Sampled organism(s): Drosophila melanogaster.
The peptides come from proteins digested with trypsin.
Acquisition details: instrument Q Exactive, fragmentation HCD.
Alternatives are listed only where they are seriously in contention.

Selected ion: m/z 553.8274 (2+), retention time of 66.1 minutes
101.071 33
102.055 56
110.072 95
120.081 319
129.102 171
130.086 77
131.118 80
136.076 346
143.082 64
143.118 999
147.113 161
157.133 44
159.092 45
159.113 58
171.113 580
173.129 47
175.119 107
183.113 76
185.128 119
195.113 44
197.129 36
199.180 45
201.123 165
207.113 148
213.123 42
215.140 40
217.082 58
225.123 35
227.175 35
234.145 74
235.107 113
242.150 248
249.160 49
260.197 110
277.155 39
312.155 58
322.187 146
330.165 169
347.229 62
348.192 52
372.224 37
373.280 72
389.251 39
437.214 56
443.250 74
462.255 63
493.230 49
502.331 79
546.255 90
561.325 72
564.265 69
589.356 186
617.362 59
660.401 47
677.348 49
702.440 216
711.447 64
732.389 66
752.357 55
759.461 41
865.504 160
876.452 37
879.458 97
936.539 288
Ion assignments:
y(1)	147.11
y(2)	260.20
y(3)	373.28
y(5)	589.36
y(6)	702.44
y(7)	865.50
y(8)	936.54
b(2)	171.11
b(3)	242.15
y(1)-18	129.10
y(1)-17	130.09
a(2)	143.12
int(LS-28)	173.13
int(LS-18)	183.11
int(II-28)	199.18
int(LS)	201.12
int(AY-28)	207.11
int(SE)	217.08
int(II)	227.18
int(AY)	235.11
int(YL-28)	249.16
int(YL)	277.16
int(LSE-18)	312.16
int(LSE)	330.17
int(AYL)	348.19
int(LSEI)	443.25
int(YLSE)	493.23
imm. E	102.06
imm. Y	136.08
Rank 1: AVAYLSEIIK
Reliability: very strong, 99%
Molecular formula: C52H87N11O15; Theoretical neutral mass: 1105.6383 Da; Precursor mass error: +1.7 ppm; Share of listed intensity explained: 66%; Stretches of unproven order: A1-V2, S6-E7